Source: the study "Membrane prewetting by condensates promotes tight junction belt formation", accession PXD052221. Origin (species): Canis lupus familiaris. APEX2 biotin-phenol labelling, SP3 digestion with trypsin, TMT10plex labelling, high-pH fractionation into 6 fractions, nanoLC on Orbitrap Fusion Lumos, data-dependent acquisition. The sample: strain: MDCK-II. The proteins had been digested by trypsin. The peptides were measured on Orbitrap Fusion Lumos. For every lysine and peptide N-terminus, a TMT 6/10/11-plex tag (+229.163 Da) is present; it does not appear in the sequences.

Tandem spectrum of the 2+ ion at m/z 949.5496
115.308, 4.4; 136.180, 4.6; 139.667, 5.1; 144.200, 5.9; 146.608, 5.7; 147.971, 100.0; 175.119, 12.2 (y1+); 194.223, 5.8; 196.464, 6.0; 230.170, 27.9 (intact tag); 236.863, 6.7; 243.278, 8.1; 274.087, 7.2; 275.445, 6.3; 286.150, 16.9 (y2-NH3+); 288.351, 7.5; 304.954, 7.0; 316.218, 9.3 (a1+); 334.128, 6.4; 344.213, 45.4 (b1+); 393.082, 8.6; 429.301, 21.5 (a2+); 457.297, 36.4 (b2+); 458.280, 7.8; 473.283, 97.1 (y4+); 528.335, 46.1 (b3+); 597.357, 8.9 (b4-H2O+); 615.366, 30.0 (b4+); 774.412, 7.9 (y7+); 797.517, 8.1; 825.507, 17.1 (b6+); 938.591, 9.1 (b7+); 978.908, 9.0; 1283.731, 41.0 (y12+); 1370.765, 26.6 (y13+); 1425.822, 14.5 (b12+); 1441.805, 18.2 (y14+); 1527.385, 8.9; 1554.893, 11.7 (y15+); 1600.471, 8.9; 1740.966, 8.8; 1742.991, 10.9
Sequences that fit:
1) NLASPLLSVSVDGIQR | confident
PTMs: only the fixed ones; Theoretical neutral mass: 1897.0836 Da; Matched intensity: 66%; Bonds covered: 9 of 15; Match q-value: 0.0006; Cleavage: one end was not made by the enzyme